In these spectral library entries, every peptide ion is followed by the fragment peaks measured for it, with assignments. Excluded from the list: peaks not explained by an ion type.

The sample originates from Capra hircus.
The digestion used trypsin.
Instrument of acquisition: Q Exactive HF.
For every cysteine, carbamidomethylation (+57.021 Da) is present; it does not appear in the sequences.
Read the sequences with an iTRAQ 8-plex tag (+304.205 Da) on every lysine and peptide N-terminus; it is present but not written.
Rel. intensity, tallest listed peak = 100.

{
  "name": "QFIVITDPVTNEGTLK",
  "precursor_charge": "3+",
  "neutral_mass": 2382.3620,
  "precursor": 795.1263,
  "x": [101.071, 169.134, 197.128, 213.160, 216.097, 298.177, 305.210, 433.266, 451.313, 541.261, 552.338, 564.398, 580.337, 665.428, 693.420, 704.458, 722.471, 792.488, 905.570, 988.599, 1121.646],
  "i": [6, 46, 23, 7, 20, 11, 26, 61, 70, 7, 21, 24, 72, 24, 100, 7, 26, 82, 27, 6, 36],
  "assignment": ["imm(Q)", "int. PV-CO", "int. PV", "int. IV", "int. TN", "int. PVT", "cleaved tag", "b1", "y1", "int. PVTNE", "a2", "y2", "b2", "a3", "b3", "y4-H2O", "y4", "b4", "b5", "b6-H2O", "b7"]
}
Estimated confidence: 0.99

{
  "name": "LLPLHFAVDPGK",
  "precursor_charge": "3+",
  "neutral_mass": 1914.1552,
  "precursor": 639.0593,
  "x": [110.071, 219.113, 303.198, 305.210, 390.295, 418.292, 439.791, 451.313, 503.377, 508.336, 513.317, 531.377, 605.388, 628.429, 713.521, 741.515],
  "i": [100, 2, 3, 7, 4, 31, 11, 10, 3, 7, 2, 34, 29, 7, 10, 34],
  "assignment": ["imm(H)", "int. FA", "y3^2+", "cleaved tag", "a1", "b1", "b5^2+", "y1", "a2", "y2", "b6^2+", "b2", "y3", "b3", "a4", "b4"]
}
Estimated confidence: 0.99

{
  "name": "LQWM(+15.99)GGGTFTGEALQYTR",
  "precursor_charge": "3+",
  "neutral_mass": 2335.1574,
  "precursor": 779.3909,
  "x": [101.071, 102.055, 131.082, 136.076, 141.066, 158.093, 159.077, 159.092, 175.119, 187.071, 205.064, 221.129, 242.152, 249.124, 258.108, 259.140, 276.167, 288.119, 359.157, 390.295, 418.292, 422.205, 439.230, 518.354, 546.351, 550.262, 567.291, 680.374, 704.434, 732.431, 751.410, 879.464, 880.459, 936.486, 937.475, 1038.522, 1050.530, 1133.566, 1185.593, 1457.716],
  "i": [14, 7, 9, 10, 8, 12, 14, 58, 48, 8, 8, 15, 9, 12, 17, 13, 14, 7, 7, 11, 86, 8, 22, 14, 100, 10, 30, 31, 16, 30, 45, 12, 22, 6, 64, 48, 7, 7, 16, 9],
  "assignment": ["imm(Q)", "imm(E)", "int. GT-CO", "imm(Y)", "int. GT-H2O", "y1-NH3", "int. GT", "imm(W)", "y1", "int. GE", "int. M(+15.99)G", "int. TF-CO", "int. LQ", "int. TF", "int. GEA", "y2-NH3", "y2", "int. TGE", "int. TGEA", "a1", "b1", "y3-NH3", "y3", "a2", "b2", "y4-NH3", "y4", "y5", "a3", "b3", "y6", "b4", "y7", "b5", "y8", "y9", "b7", "b8-H2O", "y10", "y14"]
}
Estimated confidence: 0.99

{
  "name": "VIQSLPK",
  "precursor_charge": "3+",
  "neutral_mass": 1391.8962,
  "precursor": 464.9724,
  "x": [101.071, 242.150, 274.688, 305.211, 376.283, 404.279, 451.315, 517.361, 548.370, 645.421, 714.443, 732.454],
  "i": [23, 6, 27, 18, 11, 100, 51, 41, 58, 14, 23, 10],
  "assignment": ["imm(Q)", "int. IQ", "y2^2+", "cleaved tag", "a1", "b1", "y1", "b2", "y2", "b3", "b4-H2O", "b4"]
}
Estimated confidence: 0.99

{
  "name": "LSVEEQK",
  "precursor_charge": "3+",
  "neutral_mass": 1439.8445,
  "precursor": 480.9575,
  "x": [102.055, 290.189, 305.208, 390.297, 418.292, 451.315, 562.346, 579.372, 586.381, 715.425],
  "i": [3, 3, 19, 14, 100, 7, 4, 98, 3, 46],
  "assignment": ["imm(E)", "y2^2+", "cleaved tag", "a1", "b1", "y1", "y2-NH3", "y2", "b3-H2O", "b4-H2O"]
}
Estimated confidence: 0.85